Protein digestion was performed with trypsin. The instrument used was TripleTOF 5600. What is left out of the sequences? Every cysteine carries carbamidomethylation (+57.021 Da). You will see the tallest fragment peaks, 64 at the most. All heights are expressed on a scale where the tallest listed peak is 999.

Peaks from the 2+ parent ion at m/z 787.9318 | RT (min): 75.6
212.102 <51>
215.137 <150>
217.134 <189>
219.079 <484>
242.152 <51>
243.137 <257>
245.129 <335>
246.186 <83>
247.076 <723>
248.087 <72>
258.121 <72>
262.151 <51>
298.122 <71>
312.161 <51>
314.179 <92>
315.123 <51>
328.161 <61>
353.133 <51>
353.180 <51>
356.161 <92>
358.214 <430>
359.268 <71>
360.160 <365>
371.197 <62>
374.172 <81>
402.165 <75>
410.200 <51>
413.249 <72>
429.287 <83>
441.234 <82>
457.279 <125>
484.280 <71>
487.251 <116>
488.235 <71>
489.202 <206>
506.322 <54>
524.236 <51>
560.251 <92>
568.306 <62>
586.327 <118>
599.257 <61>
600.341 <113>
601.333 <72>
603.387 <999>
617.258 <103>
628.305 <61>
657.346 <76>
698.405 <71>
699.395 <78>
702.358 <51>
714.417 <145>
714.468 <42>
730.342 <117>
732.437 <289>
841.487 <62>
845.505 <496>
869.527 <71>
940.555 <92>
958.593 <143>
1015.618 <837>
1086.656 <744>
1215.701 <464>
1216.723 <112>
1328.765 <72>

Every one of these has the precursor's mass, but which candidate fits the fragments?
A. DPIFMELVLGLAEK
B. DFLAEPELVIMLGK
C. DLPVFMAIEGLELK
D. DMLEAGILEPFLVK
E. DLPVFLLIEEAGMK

Answer: D

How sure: 99%
Ion assignments:
* 217.134 = internal PF-CO
* 219.079 = a2
* 242.152 = internal AGI
* 245.129 = internal PF
* 246.186 = y2
* 247.076 = b2
* 358.214 = internal PFL
* 359.268 = y3
* 360.160 = b3
* 374.172 = internal MLE
* 457.279 = internal PFLV
* 489.202 = b4
* 599.257 = b6-H2O
* 603.387 = y5
* 617.258 = b6
* 714.417 = y6-H2O
* 730.342 = b7
* 732.437 = y6
* 845.505 = y7
* 958.593 = y8
* 1015.618 = y9
* 1086.656 = y10
* 1215.701 = y11
* 1328.765 = y12